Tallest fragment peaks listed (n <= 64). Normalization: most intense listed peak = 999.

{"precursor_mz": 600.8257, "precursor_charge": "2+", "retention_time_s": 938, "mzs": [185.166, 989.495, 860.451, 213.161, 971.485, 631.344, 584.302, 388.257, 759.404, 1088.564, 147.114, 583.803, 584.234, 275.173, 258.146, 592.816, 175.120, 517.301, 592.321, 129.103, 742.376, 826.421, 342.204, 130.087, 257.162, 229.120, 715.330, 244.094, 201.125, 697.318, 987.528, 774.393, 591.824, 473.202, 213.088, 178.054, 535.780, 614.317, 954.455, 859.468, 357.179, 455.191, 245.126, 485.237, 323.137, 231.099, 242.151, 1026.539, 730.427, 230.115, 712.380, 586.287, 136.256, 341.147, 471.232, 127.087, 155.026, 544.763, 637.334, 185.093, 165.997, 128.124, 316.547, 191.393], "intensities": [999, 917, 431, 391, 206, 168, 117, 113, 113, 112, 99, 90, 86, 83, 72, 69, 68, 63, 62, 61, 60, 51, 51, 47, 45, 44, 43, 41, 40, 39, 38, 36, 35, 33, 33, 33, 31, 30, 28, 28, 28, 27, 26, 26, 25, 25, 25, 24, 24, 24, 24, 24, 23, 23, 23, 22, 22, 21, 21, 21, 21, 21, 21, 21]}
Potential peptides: {"[+57.0215]-RQELQNISR": "35%"}
Peak annotations: 175.120 = y1 | 245.126 = y2-NH3 | 471.232 = b3 | 591.824 = parent-H2O++ | 592.321 = parent-NH3++ | 712.380 = b5 | 730.427 = y6 | 826.421 = b6 | 859.468 = y7 | 987.528 = y8 | 1026.539 = b8

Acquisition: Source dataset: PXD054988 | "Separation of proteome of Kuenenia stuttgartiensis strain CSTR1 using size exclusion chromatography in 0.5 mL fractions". The sample material stems from Candidatus Kuenenia stuttgartensis. Sample conditions: run type: fraction series; strain: CSTR1; material: cell extract; extract: size exclusion fraction F3 (0.5 mL); fraction: F3. Protease: trypsin. Spectra were acquired by HCD fragmentation; the instrument was Orbitrap Fusion.